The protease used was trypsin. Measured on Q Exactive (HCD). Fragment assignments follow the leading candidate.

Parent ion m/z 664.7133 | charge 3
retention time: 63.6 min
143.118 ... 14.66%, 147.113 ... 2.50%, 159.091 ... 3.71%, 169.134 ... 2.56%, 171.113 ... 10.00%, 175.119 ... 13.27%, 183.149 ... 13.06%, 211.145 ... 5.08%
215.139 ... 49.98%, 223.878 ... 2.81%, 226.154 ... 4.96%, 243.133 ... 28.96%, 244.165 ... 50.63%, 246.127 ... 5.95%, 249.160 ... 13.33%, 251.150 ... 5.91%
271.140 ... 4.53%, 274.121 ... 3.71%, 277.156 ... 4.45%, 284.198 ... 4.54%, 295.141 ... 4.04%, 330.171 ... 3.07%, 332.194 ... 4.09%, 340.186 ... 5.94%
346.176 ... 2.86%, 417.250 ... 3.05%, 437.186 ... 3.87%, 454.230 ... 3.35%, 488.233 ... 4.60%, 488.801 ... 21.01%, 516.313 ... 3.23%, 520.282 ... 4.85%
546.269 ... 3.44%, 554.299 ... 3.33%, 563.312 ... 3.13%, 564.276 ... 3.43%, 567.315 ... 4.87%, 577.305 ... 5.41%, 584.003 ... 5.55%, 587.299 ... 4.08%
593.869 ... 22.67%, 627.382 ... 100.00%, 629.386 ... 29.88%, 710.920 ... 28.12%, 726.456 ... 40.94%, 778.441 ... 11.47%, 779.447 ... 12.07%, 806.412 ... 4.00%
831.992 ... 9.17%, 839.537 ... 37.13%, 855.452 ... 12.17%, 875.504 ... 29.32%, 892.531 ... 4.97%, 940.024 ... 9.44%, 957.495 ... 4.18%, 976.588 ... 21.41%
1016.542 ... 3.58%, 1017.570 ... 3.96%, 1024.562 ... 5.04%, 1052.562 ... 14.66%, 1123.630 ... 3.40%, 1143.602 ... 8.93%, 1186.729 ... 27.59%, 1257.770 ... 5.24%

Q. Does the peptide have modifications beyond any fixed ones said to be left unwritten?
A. Yes, the following: a diglycine remnant of ubiquitin on K4.

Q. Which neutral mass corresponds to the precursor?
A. Neutral mass: 1991.118 Da; formula: (m/z − 1.00728) × 3.

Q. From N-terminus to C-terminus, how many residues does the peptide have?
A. Residues: 16.

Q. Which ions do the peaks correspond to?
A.
mz,ion
175.119,y1+
417.250,y3+
627.382,y5+
726.456,y6+
839.537,y7+
976.588,y8+
488.801,y8++
1186.729,y10+
593.869,y10++
1257.770,y11+
629.386,y11++
710.920,y12++
831.992,y13++
875.504,y14++
584.003,y14+++
940.024,y15++
243.133,b2+
330.171,b3+
806.412,b6+
1016.542,b8+
577.305,b9++
554.299,b4-H2O+
779.447,b13-H2O++
215.139,a2+
183.149,internal PL-CO
211.145,internal PL
251.150,internal LH
564.276,internal SK(gg)YA

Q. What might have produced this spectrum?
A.
1. LESK(gg)YAPLHLVPLIER (prob. 0.99)
Probable second peptide in the scan: LYC(cam)IYVAIGQK (2+, m/z 664.36): y1+ 147.113, b2+ 277.156, y3+ 332.194, b3+ 437.186, y5+ 516.313, y7+ 778.441